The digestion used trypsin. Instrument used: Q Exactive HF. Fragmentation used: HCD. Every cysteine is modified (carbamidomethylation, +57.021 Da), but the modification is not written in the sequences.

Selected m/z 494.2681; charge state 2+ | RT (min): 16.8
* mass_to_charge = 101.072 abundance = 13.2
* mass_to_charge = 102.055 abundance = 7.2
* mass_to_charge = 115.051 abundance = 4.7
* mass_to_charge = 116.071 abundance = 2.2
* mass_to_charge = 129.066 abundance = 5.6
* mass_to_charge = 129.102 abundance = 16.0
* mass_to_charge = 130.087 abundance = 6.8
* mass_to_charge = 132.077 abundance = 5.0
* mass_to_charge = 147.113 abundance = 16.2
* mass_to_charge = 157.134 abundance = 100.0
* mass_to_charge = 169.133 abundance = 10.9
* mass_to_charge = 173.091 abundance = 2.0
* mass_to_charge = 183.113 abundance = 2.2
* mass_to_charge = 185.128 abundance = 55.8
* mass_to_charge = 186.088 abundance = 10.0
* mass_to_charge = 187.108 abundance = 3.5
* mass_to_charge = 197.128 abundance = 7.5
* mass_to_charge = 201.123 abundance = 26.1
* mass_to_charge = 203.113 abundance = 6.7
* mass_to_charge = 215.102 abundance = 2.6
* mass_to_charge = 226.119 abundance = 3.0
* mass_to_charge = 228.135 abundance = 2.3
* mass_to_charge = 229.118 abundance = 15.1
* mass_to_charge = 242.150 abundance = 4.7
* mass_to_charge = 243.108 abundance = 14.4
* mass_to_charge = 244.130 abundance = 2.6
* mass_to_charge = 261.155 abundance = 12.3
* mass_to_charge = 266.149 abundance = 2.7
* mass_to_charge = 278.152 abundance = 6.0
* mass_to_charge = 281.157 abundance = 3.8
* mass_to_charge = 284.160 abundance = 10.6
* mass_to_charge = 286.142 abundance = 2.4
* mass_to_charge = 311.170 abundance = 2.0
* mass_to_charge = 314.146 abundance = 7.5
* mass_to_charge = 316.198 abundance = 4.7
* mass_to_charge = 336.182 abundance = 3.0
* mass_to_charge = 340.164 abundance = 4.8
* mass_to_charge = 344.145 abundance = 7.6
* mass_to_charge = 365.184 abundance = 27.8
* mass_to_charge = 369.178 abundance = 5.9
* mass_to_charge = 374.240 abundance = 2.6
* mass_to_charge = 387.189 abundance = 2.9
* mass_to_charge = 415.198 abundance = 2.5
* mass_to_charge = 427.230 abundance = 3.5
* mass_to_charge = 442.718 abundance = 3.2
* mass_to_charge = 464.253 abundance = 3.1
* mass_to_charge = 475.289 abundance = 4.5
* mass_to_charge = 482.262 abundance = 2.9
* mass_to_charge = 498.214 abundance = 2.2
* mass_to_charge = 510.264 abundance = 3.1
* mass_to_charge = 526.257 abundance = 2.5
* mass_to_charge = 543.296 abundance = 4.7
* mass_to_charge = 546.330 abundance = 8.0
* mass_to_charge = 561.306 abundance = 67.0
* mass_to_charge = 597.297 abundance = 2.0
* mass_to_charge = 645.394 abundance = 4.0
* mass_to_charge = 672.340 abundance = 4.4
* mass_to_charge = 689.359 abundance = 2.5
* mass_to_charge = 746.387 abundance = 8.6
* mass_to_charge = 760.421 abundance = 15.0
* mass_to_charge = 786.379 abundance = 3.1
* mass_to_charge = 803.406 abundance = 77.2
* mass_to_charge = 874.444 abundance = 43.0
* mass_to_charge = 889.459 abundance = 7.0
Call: LAGGQPVSMK - confident, 99%
Elemental formula: C42H74N12O13S; Calculated mass: 986.5219 Da; Bonds covered: 9 of 9; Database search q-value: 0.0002; Observed mass: 986.522 Da; Specificity: one end was not made by the enzyme; Stretches of unproven order: none
Fragment matches: {"147.11": "y1", "278.15": "y2", "365.18": "y3", "464.25": "y4", "561.31": "y5", "281.16": "y5++", "689.36": "y6", "746.39": "y7", "803.41": "y8", "874.44": "y9", "185.13": "b2", "242.15": "b3", "427.23": "b5", "129.10": "y1-H2O", "130.09": "y1-NH3", "543.30": "y5-H2O", "672.34": "y6-NH3", "336.18": "y6-H2O++", "786.38": "y8-NH3", "157.13": "a2", "115.05": "GG internal", "129.07": "AG internal", "169.13": "PV-CO internal", "186.09": "GQ internal", "187.11": "VS internal", "197.13": "PV internal", "226.12": "QP internal", "243.11": "GGQ internal", "266.15": "PVS-H2O internal", "284.16": "PVS internal", "314.15": "AGGQ internal", "340.16": "GGQP internal", "415.20": "PVSM internal", "101.07": "immonium Q"}